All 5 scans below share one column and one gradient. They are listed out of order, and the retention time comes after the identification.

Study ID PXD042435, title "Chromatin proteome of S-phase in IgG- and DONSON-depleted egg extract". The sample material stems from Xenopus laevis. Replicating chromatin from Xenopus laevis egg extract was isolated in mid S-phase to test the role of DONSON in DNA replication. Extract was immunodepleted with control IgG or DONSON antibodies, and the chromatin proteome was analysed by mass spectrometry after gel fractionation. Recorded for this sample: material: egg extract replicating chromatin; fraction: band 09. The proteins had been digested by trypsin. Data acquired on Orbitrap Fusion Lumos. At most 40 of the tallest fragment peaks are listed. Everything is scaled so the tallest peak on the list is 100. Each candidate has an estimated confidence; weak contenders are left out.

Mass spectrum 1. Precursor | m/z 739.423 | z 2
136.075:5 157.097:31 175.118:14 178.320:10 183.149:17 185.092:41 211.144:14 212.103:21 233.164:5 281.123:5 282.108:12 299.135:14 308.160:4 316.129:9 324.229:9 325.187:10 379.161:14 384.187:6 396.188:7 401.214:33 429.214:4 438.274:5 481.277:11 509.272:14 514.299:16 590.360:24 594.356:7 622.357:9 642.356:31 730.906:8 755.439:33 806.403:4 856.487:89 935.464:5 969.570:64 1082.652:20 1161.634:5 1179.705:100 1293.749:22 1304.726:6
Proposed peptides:
  SPNPLLTLQLPER (prob. 0.99)
Peak annotations: 157.097 is a2, 175.118 is y1, 183.149 is internal-PL-CO, 185.092 is b2, 211.144 is internal-PL, 212.103 is internal-PN, 281.123 is b3-H2O, 282.108 is b3-NH3, 299.135 is b3, 324.229 is internal-PLL, 325.187 is internal-NPL, 379.161 is b4-NH3, 384.187 is y3-NH3, 396.188 is b4, 401.214 is y3, 481.277 is a5, 509.272 is b5, 514.299 is y4, 590.360 is y10 2+, 594.356 is a6, 622.357 is b6, 642.356 is y5, 730.906 is p-NH3 2+, 755.439 is y6, 856.487 is y7, 969.570 is y8, 1082.652 is y9, 1179.705 is y10, 1293.749 is y11
Elution time: 24.2 minutes

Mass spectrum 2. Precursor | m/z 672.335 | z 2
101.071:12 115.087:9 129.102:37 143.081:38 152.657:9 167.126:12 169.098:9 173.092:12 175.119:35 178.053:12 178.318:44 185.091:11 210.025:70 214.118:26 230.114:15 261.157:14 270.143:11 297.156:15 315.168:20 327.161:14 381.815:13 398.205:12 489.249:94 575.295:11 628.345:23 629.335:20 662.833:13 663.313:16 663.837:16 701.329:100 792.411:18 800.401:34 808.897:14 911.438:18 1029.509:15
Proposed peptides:
  AAATTQVPDPMNK (prob. 0.99)
Peak annotations: 101.071 is immonium Q, 115.087 is a2, 129.102 is y1-H2O, 143.081 is b2, 173.092 is internal-AT, 214.118 is b3, 230.114 is internal-TQ, 261.157 is y2, 297.156 is b4-H2O, 315.168 is b4, 398.205 is b5-H2O, 489.249 is y4, 701.329 is y6, 800.401 is y7, 911.438 is y8-NH3, 1029.509 is y9
Elution time: 17.0 minutes

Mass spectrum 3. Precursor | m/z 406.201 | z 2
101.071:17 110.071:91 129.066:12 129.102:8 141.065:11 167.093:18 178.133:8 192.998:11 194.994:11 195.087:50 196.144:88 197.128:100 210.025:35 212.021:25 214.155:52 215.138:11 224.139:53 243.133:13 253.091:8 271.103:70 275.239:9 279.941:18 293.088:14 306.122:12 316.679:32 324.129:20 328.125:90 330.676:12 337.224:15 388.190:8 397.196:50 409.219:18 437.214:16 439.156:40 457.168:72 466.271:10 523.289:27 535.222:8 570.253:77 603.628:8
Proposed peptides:
  QLLEGHD (prob. 0.98)
Peak annotations: 101.071 is a1, 110.071 is immonium H, 167.093 is internal-GH-CO, 195.087 is internal-GH, 214.155 is a2, 215.138 is internal-LE-CO, 224.139 is b2-H2O, 243.133 is internal-LE, 253.091 is y2-H2O, 271.103 is y2, 306.122 is internal-EGH-H2O, 324.129 is internal-EGH, 328.125 is y3, 330.676 is b6-H2O 2+, 337.224 is b3-H2O, 397.196 is p-H2O 2+, 437.214 is internal-LEGH, 439.156 is y4-H2O, 457.168 is y4, 466.271 is b4-H2O, 523.289 is b5-H2O, 570.253 is y5
Elution time: 14.3 minutes

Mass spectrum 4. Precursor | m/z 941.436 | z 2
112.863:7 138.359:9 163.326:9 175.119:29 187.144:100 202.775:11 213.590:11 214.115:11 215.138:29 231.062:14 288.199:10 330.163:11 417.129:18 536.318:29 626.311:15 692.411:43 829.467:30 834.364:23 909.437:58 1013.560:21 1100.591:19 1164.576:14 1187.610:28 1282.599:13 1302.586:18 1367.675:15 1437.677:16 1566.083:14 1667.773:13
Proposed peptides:
  TIDDADSSTM[+15.9949]HGVTFLR (prob. 0.99)
Peak annotations: 175.119 is y1, 187.144 is a2, 215.138 is b2, 231.062 is internal-DD, 288.199 is y2, 330.163 is b3, 536.318 is y4, 626.311 is y11 2+, 692.411 is y6, 829.467 is y7, 834.364 is y15 2+, 909.437 is p-CH4SO 2+, 1164.576 is y10, 1187.610 is y11-CH4SO, 1437.677 is y13
Elution time: 19.2 minutes

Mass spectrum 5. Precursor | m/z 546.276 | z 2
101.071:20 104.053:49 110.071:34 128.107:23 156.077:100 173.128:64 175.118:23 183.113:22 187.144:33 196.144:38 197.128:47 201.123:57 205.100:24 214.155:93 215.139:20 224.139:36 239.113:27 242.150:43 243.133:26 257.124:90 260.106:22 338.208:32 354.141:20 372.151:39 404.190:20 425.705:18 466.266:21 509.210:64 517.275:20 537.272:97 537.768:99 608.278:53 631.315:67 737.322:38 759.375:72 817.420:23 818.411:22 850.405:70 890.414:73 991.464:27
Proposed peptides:
  QLLEVHDTH (prob. 0.99)
Peak annotations: 101.071 is a1, 110.071 is immonium H, 156.077 is y1, 214.155 is a2, 215.139 is internal-LE-CO, 224.139 is b2-H2O, 239.113 is y2-H2O, 242.150 is b2, 243.133 is internal-LE, 257.124 is y2, 338.208 is b3-NH3, 354.141 is y3-H2O, 372.151 is y3, 425.705 is y7 2+, 466.266 is b4-H2O, 509.210 is y4, 537.272 is p-H2O 2+, 537.768 is p-NH3 2+, 608.278 is y5, 737.322 is y6, 817.420 is b7-H2O, 818.411 is b7-NH3, 850.405 is y7
Probably co-isolated: VTMQNLNDR (2+, m/z 545.77): 175.118 is y1, 201.123 is b2, 404.190 is y3, 517.275 is y4, 631.315 is y5, 759.375 is y6, 890.414 is y7, 991.464 is y8
Elution time: 15.1 minutes